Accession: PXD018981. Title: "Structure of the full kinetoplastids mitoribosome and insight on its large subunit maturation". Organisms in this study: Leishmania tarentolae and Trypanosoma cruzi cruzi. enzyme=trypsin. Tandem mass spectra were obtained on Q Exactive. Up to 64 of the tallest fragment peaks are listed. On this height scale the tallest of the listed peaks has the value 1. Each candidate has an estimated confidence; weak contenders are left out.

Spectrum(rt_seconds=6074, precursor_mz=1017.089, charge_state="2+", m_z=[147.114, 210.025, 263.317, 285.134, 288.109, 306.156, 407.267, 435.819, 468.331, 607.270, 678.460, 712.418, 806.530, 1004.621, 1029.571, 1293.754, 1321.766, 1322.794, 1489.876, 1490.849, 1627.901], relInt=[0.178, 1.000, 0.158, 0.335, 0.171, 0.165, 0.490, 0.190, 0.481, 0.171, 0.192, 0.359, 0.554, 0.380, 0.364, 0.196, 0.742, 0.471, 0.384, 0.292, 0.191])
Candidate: RVIVPIQPTPGYPAHFIK 0.90
Formula: C98H153N25O22 | Theoretical neutral mass: 2032.1622 Da | Backbone bonds with an ion: 8 of 17 | Protein: Uncharacterized protein (LtaPh_0302100, A0A640K950) | Measured neutral mass: 2032.163 Da | Residues whose order the peaks leave open: R1-V4, P5-I6, P8-T9, P10-Y12, P13-A14, F16-I17
Peak assignments: {"147.114": "y1", "285.134": "int(HF)", "306.156": "int(PAH)", "407.267": "y3", "468.331": "b4", "678.460": "b6", "712.418": "y6", "806.530": "b7", "1004.621": "b9", "1321.766": "b12", "1489.876": "b14"}